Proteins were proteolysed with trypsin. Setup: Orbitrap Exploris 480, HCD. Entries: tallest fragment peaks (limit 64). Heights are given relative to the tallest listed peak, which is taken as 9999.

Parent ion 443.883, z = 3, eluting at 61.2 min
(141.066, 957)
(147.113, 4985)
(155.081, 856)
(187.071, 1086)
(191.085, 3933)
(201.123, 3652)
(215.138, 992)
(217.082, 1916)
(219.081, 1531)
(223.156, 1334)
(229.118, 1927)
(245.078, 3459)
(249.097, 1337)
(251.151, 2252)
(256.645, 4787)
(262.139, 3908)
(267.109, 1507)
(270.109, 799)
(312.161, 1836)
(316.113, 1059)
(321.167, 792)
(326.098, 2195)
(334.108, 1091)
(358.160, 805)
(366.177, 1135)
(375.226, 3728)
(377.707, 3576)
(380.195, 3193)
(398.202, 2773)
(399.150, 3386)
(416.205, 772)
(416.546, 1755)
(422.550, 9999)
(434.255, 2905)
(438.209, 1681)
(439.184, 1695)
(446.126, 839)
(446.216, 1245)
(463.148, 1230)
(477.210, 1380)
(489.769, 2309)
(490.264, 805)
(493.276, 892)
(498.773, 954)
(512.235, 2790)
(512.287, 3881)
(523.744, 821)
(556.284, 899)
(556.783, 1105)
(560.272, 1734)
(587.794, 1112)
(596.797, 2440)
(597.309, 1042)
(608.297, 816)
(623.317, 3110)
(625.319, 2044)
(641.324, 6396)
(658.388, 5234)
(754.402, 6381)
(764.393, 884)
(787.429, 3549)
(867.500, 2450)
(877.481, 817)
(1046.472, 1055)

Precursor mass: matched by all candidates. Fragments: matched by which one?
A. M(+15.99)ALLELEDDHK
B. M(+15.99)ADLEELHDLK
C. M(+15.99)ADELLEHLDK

C, which is M(+15.99)ADELLEHLDK. Count of matched b and y ions: 4 for A, 10 for B and 16 for C.

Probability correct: 99%
Fragment matches: y1 (147.113), b2-CH4SO (155.081), int(AD) (187.071), a2 (191.085), int(LD-CO) (201.123), int(DE-CO) (217.082), b2 (219.081), int(HL-CO) (223.156), int(LD) (229.118), int(DE) (245.078), int(EH-H2O) (249.097), int(HL) (251.151), y4 2+ (256.645), y2 (262.139), int(EH) (267.109), b3-CH4SO (270.109), y5-H2O 2+ (312.161), int(ADE) (316.113), y5 2+ (321.167), b3 (334.108), int(DEL) (358.160), int(HLD) (366.177), y3 (375.226), y6 2+ (377.707), int(LEH) (380.195), b4-CH4SO (399.150), parent-CH4SO 3+ (422.550), y7 2+ (434.255), parent-NH3 3+ (438.209), b4 (463.148), y8-H2O 2+ (489.769), y8-NH3 2+ (490.264), int(LLEH) (493.276), y8 2+ (498.773), b5-CH4SO (512.235), y4 (512.287), y9 2+ (556.284), y9 2+ isotope (556.783), y5-H2O (623.317), b6-CH4SO (625.319), y5 (641.324), y6 (754.402), y7 (867.500)